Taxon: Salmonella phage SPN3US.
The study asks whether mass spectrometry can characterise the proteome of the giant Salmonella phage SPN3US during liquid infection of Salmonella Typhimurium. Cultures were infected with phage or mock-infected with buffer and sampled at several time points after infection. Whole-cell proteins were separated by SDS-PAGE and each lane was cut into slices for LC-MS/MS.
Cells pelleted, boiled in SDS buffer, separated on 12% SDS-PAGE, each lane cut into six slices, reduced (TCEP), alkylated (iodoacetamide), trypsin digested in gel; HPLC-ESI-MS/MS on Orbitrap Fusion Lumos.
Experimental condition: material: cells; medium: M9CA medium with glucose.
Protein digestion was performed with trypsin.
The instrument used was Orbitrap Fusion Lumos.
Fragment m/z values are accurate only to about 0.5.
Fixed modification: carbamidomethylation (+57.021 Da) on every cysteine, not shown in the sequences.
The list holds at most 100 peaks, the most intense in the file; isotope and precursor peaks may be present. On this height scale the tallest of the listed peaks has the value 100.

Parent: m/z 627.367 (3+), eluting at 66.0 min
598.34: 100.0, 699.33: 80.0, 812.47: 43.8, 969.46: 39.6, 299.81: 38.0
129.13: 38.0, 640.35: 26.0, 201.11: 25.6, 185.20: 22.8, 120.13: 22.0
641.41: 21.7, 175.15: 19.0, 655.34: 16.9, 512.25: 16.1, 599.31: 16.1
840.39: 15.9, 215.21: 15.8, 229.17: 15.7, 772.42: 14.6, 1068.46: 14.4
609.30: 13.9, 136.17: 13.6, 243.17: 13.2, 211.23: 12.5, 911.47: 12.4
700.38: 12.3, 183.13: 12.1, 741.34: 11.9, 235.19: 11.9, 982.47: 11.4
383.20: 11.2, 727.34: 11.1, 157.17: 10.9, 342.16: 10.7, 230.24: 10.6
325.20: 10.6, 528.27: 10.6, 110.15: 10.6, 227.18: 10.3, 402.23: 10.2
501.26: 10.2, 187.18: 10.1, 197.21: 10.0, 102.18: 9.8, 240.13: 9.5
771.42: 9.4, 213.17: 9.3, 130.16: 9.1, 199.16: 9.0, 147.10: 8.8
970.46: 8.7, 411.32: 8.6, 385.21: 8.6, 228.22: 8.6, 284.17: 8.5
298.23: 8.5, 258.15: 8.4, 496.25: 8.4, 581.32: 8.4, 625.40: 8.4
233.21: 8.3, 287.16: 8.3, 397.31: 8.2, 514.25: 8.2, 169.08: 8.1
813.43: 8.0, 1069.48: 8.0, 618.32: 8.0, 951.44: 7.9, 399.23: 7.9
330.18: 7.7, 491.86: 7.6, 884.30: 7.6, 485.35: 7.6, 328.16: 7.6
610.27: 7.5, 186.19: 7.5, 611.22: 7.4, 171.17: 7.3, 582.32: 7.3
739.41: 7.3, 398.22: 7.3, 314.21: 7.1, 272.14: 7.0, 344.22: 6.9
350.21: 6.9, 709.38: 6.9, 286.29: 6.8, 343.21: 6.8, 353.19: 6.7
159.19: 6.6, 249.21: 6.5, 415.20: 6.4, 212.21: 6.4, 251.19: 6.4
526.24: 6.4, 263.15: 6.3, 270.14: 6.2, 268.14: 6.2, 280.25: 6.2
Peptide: DLTKPATLEVITPVQVR
Confidence in the match: confident, 99%
Alternatives: none
Modified residues: none
Formula: C84H146N22O26
Bonds covered: 10 of 16
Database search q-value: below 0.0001
Stretches of unproven order: D1-T3, K4-T7, Q15-V16
Annotation:
598.34 y5
699.33 y6
812.47 y7
969.46 b9
299.81 y5²⁺
175.15 y1
599.31 y5 isotope
840.39 b8
1068.46 b10
609.30 b6-NH3
911.47 y8
700.38 y6 isotope
727.34 b7
402.23 y3
501.26 y4
970.46 b9 isotope
385.21 y3-NH3
581.32 y5-NH3
813.43 y7 isotope
1069.48 b10 isotope
951.44 b9-H2O
330.18 b3
485.35 b9²⁺
350.21 y6²⁺
709.38 b7-H2O
251.19 y4²⁺